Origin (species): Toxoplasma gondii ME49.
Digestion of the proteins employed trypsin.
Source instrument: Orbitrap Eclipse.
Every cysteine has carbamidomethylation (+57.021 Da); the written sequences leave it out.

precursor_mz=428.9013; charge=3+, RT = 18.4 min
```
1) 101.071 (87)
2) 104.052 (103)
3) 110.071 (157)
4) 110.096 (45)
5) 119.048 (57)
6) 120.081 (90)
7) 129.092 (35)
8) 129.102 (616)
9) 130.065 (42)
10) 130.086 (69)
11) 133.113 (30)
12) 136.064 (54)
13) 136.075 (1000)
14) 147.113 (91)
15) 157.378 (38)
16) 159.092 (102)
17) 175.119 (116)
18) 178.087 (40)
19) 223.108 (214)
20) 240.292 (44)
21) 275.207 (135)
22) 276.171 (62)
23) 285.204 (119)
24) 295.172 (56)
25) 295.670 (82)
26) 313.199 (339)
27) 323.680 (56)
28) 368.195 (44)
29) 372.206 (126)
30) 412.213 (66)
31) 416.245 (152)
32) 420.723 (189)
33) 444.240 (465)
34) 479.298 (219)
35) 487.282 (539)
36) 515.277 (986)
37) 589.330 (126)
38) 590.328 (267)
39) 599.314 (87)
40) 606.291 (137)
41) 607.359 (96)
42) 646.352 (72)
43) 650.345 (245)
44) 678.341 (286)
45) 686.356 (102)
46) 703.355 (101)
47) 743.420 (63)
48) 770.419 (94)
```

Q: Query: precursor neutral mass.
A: In daltons, 1283.682, from (m/z − 1.00728) × 3.

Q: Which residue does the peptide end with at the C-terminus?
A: Lysine, i.e. K.

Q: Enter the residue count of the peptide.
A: The peptide has 11 residues.

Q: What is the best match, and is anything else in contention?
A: RGVMAYQGFKK
Posterior probability: 99%

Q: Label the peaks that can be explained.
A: 136.075 is immonium Y | 515.277 is b(5) | 129.102 is y(1)-H2O | 487.282 is a(5) | 444.240 is b(4) | 313.199 is b(3) | 678.341 is b(6) | 590.328 is y(5)-NH3 | 650.345 is a(6) | 479.298 is y(4) | 416.245 is a(4) | 275.207 is y(2) | 285.204 is a(3) | 104.052 is immonium M | 607.359 is y(5) | 770.419 is y(6) | 147.113 is y(1) | 120.081 is immonium F | 101.071 is immonium Q | 295.670 is y(5)-NH3++ | 130.086 is y(1)-NH3 | 276.171 is int FK

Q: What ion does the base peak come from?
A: That peak, m/z 136.075, is immonium Y: the immonium ion of tyrosine.

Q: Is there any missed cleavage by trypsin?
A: Cleavage did not occur after R1 and K10; the total is 2.

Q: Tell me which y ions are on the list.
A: y1, y2, y4, y5 and y6.

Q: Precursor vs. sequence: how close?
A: Error +0.9 ppm vs. calculated m/z 428.9009.